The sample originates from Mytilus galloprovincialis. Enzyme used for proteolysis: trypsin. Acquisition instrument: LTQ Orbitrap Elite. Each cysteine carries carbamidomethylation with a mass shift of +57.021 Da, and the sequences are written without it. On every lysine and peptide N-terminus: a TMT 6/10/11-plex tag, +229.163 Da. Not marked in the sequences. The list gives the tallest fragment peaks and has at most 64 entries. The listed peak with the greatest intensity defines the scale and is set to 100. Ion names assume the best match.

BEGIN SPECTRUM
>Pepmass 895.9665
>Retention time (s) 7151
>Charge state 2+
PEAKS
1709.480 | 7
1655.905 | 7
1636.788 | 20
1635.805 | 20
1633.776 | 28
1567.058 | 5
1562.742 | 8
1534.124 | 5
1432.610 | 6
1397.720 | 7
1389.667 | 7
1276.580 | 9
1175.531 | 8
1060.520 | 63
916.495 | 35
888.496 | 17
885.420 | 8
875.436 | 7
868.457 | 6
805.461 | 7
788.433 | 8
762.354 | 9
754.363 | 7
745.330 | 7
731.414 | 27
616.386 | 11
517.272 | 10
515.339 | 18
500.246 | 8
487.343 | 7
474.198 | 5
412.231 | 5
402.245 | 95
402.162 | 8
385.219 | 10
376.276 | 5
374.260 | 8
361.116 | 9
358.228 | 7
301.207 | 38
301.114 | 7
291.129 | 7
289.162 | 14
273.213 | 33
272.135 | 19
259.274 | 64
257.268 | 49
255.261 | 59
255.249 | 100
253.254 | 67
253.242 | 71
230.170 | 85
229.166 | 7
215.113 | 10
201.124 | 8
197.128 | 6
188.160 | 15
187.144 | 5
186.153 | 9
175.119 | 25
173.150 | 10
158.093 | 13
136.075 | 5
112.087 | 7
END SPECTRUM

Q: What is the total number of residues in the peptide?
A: A total of 15 residues.

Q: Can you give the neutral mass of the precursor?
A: Subtract 1.00728 from the m/z and multiply the result by 2: 1789.918 Da.

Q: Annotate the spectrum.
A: 112.087 imm(R-NH3), 158.093 y1-NH3, 175.119 y1, 215.113 y2-NH3, 230.170 intact tag, 272.135 y3-NH3, 273.213 a1, 289.162 y3, 301.114 internal-DGQ, 301.207 b1, 361.116 internal-NMD, 374.260 a2, 385.219 y4-NH3, 402.162 internal-TDGQ, 402.245 y4, 474.198 internal-INMD, 487.343 a3, 500.246 y5-NH3, 515.339 b3, 517.272 y5, 616.386 b4, 731.414 b5, 745.330 y7-NH3, 762.354 y7, 788.433 b6, 875.436 y8, 888.496 a7, 916.495 b7, 1060.520 y10

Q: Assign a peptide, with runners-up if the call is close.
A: ATLTDGQINMDIGGR 0.99